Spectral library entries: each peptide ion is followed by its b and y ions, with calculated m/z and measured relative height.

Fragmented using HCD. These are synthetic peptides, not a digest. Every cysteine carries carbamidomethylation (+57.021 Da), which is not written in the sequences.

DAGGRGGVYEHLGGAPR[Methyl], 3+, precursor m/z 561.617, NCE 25
> Mz 187.071 | rel 10 | assignment b_2
> Mz 361.209 | rel 200 | assignment y_7(2+)
> Mz 414.246 | rel 70 | assignment y_4
> Mz 425.730 | rel 30 | assignment y_8(2+)
> Mz 471.267 | rel 830 | assignment y_5
> Mz 507.262 | rel 10 | assignment y_9(2+)
> Mz 550.249 | rel 1000 | assignment b_11(2+)
> Mz 584.352 | rel 380 | assignment y_6
> Mz 606.791 | rel 500 | assignment b_12(2+)
> Mz 635.302 | rel 100 | assignment b_13(2+)
> Mz 663.813 | rel 20 | assignment b_14(2+)
> Mz 670.327 | rel 30 | assignment b_8
> Mz 699.331 | rel 30 | assignment b_15(2+)
> Mz 721.410 | rel 50 | assignment y_7
> Mz 748.889 | rel 40 | assignment y_15(2+)
> Mz 833.390 | rel 70 | assignment b_9
> Mz 962.433 | rel 330 | assignment b_10
> Mz 1099.492 | rel 30 | assignment b_11

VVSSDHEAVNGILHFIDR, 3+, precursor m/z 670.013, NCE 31
> Mz 175.119 | rel 491 | assignment y_1
> Mz 199.144 | rel 404 | assignment b_2
> Mz 286.176 | rel 35 | assignment b_3
> Mz 290.146 | rel 70 | assignment y_2
> Mz 344.182 | rel 544 | assignment y_5(2+)
> Mz 400.724 | rel 263 | assignment y_6(2+)
> Mz 403.230 | rel 193 | assignment y_3
> Mz 457.266 | rel 35 | assignment y_7(2+)
> Mz 485.777 | rel 70 | assignment y_8(2+)
> Mz 542.799 | rel 105 | assignment y_9(2+)
> Mz 548.257 | rel 140 | assignment b_11(2+)
> Mz 550.298 | rel 684 | assignment y_4
> Mz 592.333 | rel 18 | assignment y_10(2+)
> Mz 625.294 | rel 105 | assignment b_6
> Mz 627.851 | rel 105 | assignment y_11(2+)
> Mz 661.341 | rel 35 | assignment b_13(2+)
> Mz 687.357 | rel 877 | assignment y_5
> Mz 692.373 | rel 105 | assignment y_12(2+)
> Mz 729.870 | rel 88 | assignment b_14(2+)
> Mz 754.337 | rel 88 | assignment b_7
> Mz 760.902 | rel 333 | assignment y_13(2+)
> Mz 800.441 | rel 684 | assignment y_6
> Mz 818.416 | rel 140 | assignment y_14(2+)
> Mz 825.374 | rel 175 | assignment b_8
> Mz 905.448 | rel 1000 | assignment y_16(2+)
> Mz 913.525 | rel 35 | assignment y_7
> Mz 924.442 | rel 123 | assignment b_9
> Mz 954.982 | rel 140 | assignment y_17(2+)
> Mz 970.547 | rel 140 | assignment y_8
> Mz 1038.485 | rel 35 | assignment b_10
> Mz 1084.590 | rel 263 | assignment y_9
> Mz 1095.506 | rel 368 | assignment b_11
> Mz 1183.658 | rel 88 | assignment y_10
> Mz 1208.591 | rel 140 | assignment b_12
> Mz 1254.695 | rel 123 | assignment y_11
> Mz 1321.675 | rel 123 | assignment b_13
> Mz 1383.738 | rel 35 | assignment y_12

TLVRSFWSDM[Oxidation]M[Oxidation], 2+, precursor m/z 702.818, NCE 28
> Mz 166.053 | rel 1000 | assignment y_1
> Mz 215.139 | rel 190 | assignment b_2
> Mz 313.089 | rel 490 | assignment y_2
> Mz 314.207 | rel 30 | assignment b_3
> Mz 428.116 | rel 270 | assignment y_3
> Mz 470.309 | rel 180 | assignment b_4
> Mz 515.148 | rel 460 | assignment y_4
> Mz 546.777 | rel 90 | assignment b_9(2+)
> Mz 557.341 | rel 80 | assignment b_5
> Mz 620.295 | rel 110 | assignment b_10(2+)
> Mz 701.227 | rel 200 | assignment y_5
> Mz 704.409 | rel 400 | assignment b_6
> Mz 890.488 | rel 850 | assignment b_7
> Mz 977.520 | rel 380 | assignment b_8
> Mz 1091.428 | rel 150 | assignment y_8
> Mz 1092.547 | rel 700 | assignment b_9
> Mz 1190.497 | rel 170 | assignment y_9
> Mz 1239.583 | rel 350 | assignment b_10

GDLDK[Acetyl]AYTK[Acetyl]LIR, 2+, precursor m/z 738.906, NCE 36
> Mz 173.056 | rel 40 | assignment b_2
> Mz 175.119 | rel 250 | assignment y_1
> Mz 286.140 | rel 190 | assignment b_3
> Mz 288.203 | rel 90 | assignment y_2
> Mz 401.167 | rel 50 | assignment b_4
> Mz 401.287 | rel 100 | assignment y_3
> Mz 571.272 | rel 40 | assignment b_5
> Mz 571.393 | rel 130 | assignment y_4
> Mz 642.309 | rel 20 | assignment b_6
> Mz 672.440 | rel 330 | assignment y_5
> Mz 835.504 | rel 840 | assignment y_6
> Mz 906.541 | rel 1000 | assignment y_7
> Mz 1076.646 | rel 290 | assignment y_8
> Mz 1191.673 | rel 230 | assignment y_9

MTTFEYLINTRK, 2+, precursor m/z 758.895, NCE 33
> Mz 147.113 | rel 40 | assignment y_1
> Mz 233.095 | rel 260 | assignment b_2
> Mz 303.214 | rel 60 | assignment y_2
> Mz 334.143 | rel 140 | assignment b_3
> Mz 404.262 | rel 110 | assignment y_3
> Mz 454.272 | rel 60 | assignment y_7(2+)
> Mz 481.212 | rel 40 | assignment b_4
> Mz 518.305 | rel 560 | assignment y_4
> Mz 518.793 | rel 70 | assignment y_8(2+)
> Mz 592.327 | rel 170 | assignment y_9(2+)
> Mz 610.254 | rel 80 | assignment b_5
> Mz 631.389 | rel 710 | assignment y_5
> Mz 642.851 | rel 270 | assignment y_10(2+)
> Mz 693.375 | rel 150 | assignment y_11(2+)
> Mz 744.473 | rel 750 | assignment y_6
> Mz 773.317 | rel 30 | assignment b_6
> Mz 886.401 | rel 10 | assignment b_7
> Mz 907.536 | rel 1000 | assignment y_7
> Mz 1036.579 | rel 720 | assignment y_8
> Mz 1183.647 | rel 470 | assignment y_9
> Mz 1284.695 | rel 340 | assignment y_10
> Mz 1385.742 | rel 80 | assignment y_11

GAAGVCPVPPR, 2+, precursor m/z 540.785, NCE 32
> Mz 129.066 | rel 100 | assignment b_2
> Mz 175.119 | rel 90 | assignment y_1
> Mz 200.103 | rel 50 | assignment b_3
> Mz 257.124 | rel 200 | assignment b_4
> Mz 272.172 | rel 40 | assignment y_2
> Mz 283.176 | rel 50 | assignment y_5(2+)
> Mz 356.193 | rel 110 | assignment b_5
> Mz 363.192 | rel 210 | assignment y_6(2+)
> Mz 369.224 | rel 560 | assignment y_3
> Mz 468.293 | rel 50 | assignment y_4
> Mz 512.274 | rel 20 | assignment y_10(2+)
> Mz 516.224 | rel 30 | assignment b_6
> Mz 565.346 | rel 1000 | assignment y_5
> Mz 712.345 | rel 30 | assignment b_8
> Mz 725.376 | rel 860 | assignment y_6
> Mz 824.445 | rel 80 | assignment y_7
> Mz 881.466 | rel 180 | assignment y_8
> Mz 952.503 | rel 70 | assignment y_9

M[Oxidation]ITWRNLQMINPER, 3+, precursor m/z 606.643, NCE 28
> Mz 175.119 | rel 100 | assignment y_1
> Mz 261.127 | rel 190 | assignment b_2
> Mz 362.174 | rel 60 | assignment b_3
> Mz 401.214 | rel 180 | assignment y_3
> Mz 409.703 | rel 30 | assignment b_6(2+)
> Mz 466.245 | rel 60 | assignment b_7(2+)
> Mz 515.257 | rel 330 | assignment y_4
> Mz 530.274 | rel 140 | assignment b_8(2+)
> Mz 595.794 | rel 60 | assignment b_9(2+)
> Mz 628.341 | rel 240 | assignment y_5
> Mz 635.838 | rel 90 | assignment y_10(2+)
> Mz 728.878 | rel 300 | assignment y_11(2+)
> Mz 759.382 | rel 310 | assignment y_6
> Mz 779.401 | rel 1000 | assignment y_12(2+)
> Mz 818.398 | rel 60 | assignment b_6
> Mz 835.943 | rel 90 | assignment y_13(2+)
> Mz 887.440 | rel 120 | assignment y_7
> Mz 931.482 | rel 100 | assignment b_7
> Mz 1000.524 | rel 20 | assignment y_8
> Mz 1059.540 | rel 100 | assignment b_8
> Mz 1190.581 | rel 30 | assignment b_9

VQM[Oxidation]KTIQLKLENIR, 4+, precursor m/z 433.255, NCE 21
> Mz 228.134 | rel 131 | assignment b_2
> Mz 386.737 | rel 16 | assignment y_6(2+)
> Mz 402.246 | rel 33 | assignment y_3
> Mz 443.279 | rel 82 | assignment y_7(2+)
> Mz 452.617 | rel 33 | assignment y_11(3+)
> Mz 501.629 | rel 1000 | assignment y_12(3+)
> Mz 507.309 | rel 197 | assignment y_8(2+)
> Mz 531.289 | rel 33 | assignment y_4
> Mz 544.315 | rel 524 | assignment y_13(3+)
> Mz 563.851 | rel 82 | assignment y_9(2+)
> Mz 604.312 | rel 33 | assignment b_5
> Mz 614.375 | rel 66 | assignment y_10(2+)
> Mz 644.373 | rel 49 | assignment y_5
> Mz 678.422 | rel 33 | assignment y_11(2+)

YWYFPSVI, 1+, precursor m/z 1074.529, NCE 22
> Mz 231.170 | rel 20 | assignment y_2
> Mz 350.150 | rel 190 | assignment b_2
> Mz 415.255 | rel 1000 | assignment y_4
> Mz 513.213 | rel 450 | assignment b_3
> Mz 562.324 | rel 340 | assignment y_5
> Mz 660.282 | rel 250 | assignment b_4
> Mz 725.387 | rel 90 | assignment y_6
> Mz 757.334 | rel 60 | assignment b_5
> Mz 844.366 | rel 50 | assignment b_6
> Mz 943.435 | rel 270 | assignment b_7